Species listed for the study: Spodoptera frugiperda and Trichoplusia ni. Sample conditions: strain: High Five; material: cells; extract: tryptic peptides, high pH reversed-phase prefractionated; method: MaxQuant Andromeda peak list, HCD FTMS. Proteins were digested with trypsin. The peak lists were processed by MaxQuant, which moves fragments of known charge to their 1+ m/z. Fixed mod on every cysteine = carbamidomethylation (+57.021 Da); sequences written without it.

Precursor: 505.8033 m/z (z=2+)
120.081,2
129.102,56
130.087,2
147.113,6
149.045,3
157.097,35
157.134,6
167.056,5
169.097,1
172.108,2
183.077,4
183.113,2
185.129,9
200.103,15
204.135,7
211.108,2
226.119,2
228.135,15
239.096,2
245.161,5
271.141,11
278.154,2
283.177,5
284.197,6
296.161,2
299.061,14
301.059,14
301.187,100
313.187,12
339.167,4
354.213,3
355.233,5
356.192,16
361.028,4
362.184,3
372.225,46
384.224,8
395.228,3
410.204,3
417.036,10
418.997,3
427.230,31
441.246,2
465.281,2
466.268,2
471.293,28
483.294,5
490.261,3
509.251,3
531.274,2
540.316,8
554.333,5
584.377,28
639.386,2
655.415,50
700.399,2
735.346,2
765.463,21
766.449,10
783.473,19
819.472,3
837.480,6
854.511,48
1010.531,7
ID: (carb)-IAQAIVAPGK, 80%
Measured neutral mass: 1009.592 Da
Explained peaks:
129.102,a1
130.087,y1-NH3
147.113,y1
157.097,b1
157.134,internal AI-CO
169.097,internal AP
172.108,internal AQ-CO
185.129,internal AI
200.103,internal AQ
204.135,y2
226.119,internal APG
228.135,b2
271.141,internal AQA
283.177,y3-H2O
284.197,internal AIV
301.187,y3
313.187,internal QAI
339.167,b3-NH3
354.213,y4-H2O
355.233,internal AIVA
356.192,b3
372.225,y4
384.224,internal AQAI
410.204,b4-NH3
427.230,b4
471.293,y5
540.316,b5
584.377,y6
639.386,b6
655.415,y7
766.449,y8-NH3
783.473,y8
837.480,y9-NH3
854.511,y9